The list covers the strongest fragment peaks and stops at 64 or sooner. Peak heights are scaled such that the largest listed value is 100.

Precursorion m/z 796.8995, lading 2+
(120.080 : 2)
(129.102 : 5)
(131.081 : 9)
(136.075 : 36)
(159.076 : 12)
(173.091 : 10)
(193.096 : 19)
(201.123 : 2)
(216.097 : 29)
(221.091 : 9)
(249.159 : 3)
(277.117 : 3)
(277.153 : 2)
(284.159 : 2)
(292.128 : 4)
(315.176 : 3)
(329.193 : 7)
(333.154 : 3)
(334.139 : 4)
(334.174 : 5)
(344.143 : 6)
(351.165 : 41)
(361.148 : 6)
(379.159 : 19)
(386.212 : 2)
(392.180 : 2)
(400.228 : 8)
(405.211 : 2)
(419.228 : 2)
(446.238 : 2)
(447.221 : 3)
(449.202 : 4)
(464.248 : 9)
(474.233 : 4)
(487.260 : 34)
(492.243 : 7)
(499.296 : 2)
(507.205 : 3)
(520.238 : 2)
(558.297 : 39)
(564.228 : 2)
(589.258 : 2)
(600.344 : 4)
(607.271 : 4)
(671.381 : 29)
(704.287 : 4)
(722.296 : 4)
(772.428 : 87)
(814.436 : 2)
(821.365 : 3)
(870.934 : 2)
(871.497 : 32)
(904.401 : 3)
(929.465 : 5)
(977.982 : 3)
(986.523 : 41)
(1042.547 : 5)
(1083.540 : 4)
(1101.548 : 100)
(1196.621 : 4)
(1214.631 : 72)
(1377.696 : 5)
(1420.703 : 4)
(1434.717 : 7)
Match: SAGYLDDVTLASARPG, confident, 99%
Formula: C68H109N19O25
Precursor mass error: +0.2 ppm
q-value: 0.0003
Species: Homo sapiens
Order taken from the database: S1-A2, P15-G16
Peaks accounted for:
a2+: 131.081
Imm-Y: 136.075
b2+: 159.076
y2+: 173.091
internal GY-CO: 193.096
internal VT: 201.123
b3+: 216.097
internal GY: 221.091
internal YL-CO: 249.159
internal YL: 277.153
internal AGY: 292.128
internal SAR: 315.176
y3+: 329.193
internal GYL: 334.174
internal LDD: 344.143
a4+: 351.165
b4-H2O+: 361.148
b4+: 379.159
internal ASAR: 386.212
internal YLD: 392.180
y4+: 400.228
internal AGYL: 405.211
internal GYLD: 449.202
a5+: 464.248
b5-H2O+: 474.233
y5+: 487.260
b5+: 492.243
internal YLDD: 507.205
y6+: 558.297
b6-H2O+: 589.258
b6+: 607.271
y7+: 671.381
b7-H2O+: 704.287
b7+: 722.296
y8+: 772.428
b8+: 821.365
y9+: 871.497
b9-H2O+: 904.401
y10+: 986.523
y11-H2O+: 1083.540
y11+: 1101.548
y12-H2O+: 1196.621
y12+: 1214.631
y13+: 1377.696
b14+: 1420.703
y14+: 1434.717

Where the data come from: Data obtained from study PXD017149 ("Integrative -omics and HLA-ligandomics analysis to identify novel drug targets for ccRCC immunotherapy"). The material is from Homo sapiens. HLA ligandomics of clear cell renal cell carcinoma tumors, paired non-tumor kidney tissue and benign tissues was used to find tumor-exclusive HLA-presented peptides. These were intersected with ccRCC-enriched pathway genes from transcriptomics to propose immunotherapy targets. Conditions of this sample: material: tumor tissue; clinical group: clear cell renal cell carcinoma; extract: HLA class II peptides (Tü39 and L243 immunoprecipitation). Undigested sample; no protease applied. The fragmentation method was HCD, and the measurements were made on LTQ Orbitrap.